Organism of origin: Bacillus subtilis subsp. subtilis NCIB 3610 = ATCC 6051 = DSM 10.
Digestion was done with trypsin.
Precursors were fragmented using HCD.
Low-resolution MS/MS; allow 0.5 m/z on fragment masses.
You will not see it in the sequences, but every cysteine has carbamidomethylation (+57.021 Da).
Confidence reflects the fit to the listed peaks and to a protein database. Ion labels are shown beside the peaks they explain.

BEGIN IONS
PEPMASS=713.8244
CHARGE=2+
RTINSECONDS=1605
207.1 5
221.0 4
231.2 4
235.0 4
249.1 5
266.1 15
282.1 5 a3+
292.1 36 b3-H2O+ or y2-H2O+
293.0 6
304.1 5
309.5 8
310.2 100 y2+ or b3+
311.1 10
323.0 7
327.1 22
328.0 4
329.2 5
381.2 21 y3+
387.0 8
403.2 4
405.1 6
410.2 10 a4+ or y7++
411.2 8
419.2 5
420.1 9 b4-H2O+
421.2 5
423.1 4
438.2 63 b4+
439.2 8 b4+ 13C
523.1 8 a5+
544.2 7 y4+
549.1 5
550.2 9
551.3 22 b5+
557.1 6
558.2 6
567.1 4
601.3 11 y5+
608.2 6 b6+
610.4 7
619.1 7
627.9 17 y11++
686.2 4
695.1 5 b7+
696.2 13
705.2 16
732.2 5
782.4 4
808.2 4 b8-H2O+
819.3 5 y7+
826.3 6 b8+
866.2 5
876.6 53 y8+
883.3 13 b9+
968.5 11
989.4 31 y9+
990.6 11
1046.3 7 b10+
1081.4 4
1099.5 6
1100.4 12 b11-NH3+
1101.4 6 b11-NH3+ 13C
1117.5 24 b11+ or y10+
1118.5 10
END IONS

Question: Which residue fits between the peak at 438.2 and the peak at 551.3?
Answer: With a residue mass of 113.1, leucine or isoleucine (L/I) matches the gap of 113.1.

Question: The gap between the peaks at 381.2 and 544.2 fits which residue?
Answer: The separation is 163.0, consistent with tyrosine (Y) at residue mass 163.1.

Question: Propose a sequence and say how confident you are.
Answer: DGHQIGSMGYAYK (99%)

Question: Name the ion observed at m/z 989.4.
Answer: m/z 989.4: y9+, the last 9 residues (IGSMGYAYK), charge 1+.

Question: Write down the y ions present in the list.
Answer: y3, y4, y5, y7, y8, y9 and y11.